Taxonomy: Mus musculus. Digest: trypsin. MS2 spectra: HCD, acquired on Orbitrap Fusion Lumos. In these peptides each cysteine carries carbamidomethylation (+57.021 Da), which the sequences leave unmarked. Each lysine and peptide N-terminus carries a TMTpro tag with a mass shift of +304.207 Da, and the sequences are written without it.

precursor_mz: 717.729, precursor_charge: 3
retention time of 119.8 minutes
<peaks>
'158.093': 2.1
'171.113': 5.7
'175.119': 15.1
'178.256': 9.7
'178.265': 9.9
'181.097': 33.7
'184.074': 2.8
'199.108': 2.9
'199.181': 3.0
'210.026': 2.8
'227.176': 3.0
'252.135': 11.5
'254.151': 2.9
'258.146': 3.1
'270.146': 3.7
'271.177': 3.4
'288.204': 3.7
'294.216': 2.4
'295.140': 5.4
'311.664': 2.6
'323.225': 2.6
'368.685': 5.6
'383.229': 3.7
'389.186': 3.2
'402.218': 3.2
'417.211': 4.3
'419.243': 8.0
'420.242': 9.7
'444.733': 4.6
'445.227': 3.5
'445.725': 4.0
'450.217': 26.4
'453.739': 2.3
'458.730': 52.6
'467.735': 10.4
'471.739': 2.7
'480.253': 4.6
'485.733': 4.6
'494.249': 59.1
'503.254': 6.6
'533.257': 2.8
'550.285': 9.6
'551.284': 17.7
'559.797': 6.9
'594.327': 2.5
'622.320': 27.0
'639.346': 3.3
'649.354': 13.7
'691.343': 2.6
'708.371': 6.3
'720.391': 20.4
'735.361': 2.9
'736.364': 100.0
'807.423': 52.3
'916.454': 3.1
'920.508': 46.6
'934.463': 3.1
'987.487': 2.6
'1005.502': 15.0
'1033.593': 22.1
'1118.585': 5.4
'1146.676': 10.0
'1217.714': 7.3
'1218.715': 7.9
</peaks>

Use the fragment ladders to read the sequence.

For the precursor at m/z 717.729 in charge state 3+, the neutral mass is 2150.165 Da.

y series | from C-terminus | start H2O + H+ (19.018):
y1 175.119: +156.101 = R
y2 288.204: +113.085 = L/I
y3 419.243: +131.039 = M
y4 550.285: +131.042 = M
y5 649.354: +99.069 = V
y6 720.391: +71.037 = A
y7 807.423: +87.032 = S
y8 920.508: +113.085 = L/I
y9 1033.593: +113.085 = L/I
y10 1146.676: +113.083 = L/I
y11 1217.714: +71.038 = A
From the end of the y ladder to the whole peptide (MH+): 933.46 = a stretch that the mass alone does not identify

We read the b series from the N-terminus, starting from a proton (1.007):
b1 420.242: +419.235 = D with the terminal +304.21
b2 551.284: +131.042 = M
b3 622.320: +71.036 = A
b4 736.364: +114.044 = N
b6 934.463: +198.099 = a mass that would fit P + T
b7 1005.502: +71.039 = A
b8 1118.585: +113.083 = L/I

These singly charged ions give only part of the sequence: DMAN[198.099]ALLLSAVMMLR. L = Leu or Ile.

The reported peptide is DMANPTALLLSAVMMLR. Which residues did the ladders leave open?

Gap 198.099 -> PT (198.100)
Calculated mass 2150.159 Da; observed 2150.165 Da.

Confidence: almost certain
Fragment ions:
- y1-NH3+, 158.093
- AV internal, 171.113
- y1+, 175.119
- PT-H2O internal, 181.097
- PT internal, 199.108
- LL-CO internal, 199.181
- LL internal, 227.176
- PTA-H2O internal, 252.135
- SAV internal, 258.146
- PTA internal, 270.146
- y2-NH3+, 271.177
- y2+, 288.204
- PTAL internal, 383.229
- SAVM internal, 389.186
- y3-NH3+, 402.218
- y3+, 419.243
- b1+, 420.242
- y4-NH3+, 533.257
- y4+, 550.285
- b2+, 551.284
- a3+, 594.327
- b3+, 622.320
- y5+, 649.354
- a4+, 708.371
- y6+, 720.391
- b4+, 736.364
- y7+, 807.423
- b6-H2O+, 916.454
- y8+, 920.508
- b6+, 934.463
- b7-H2O+, 987.487
- b7+, 1005.502
- y9+, 1033.593
- b8+, 1118.585
- y10+, 1146.676
- y11+, 1217.714
- y11+ isotope, 1218.715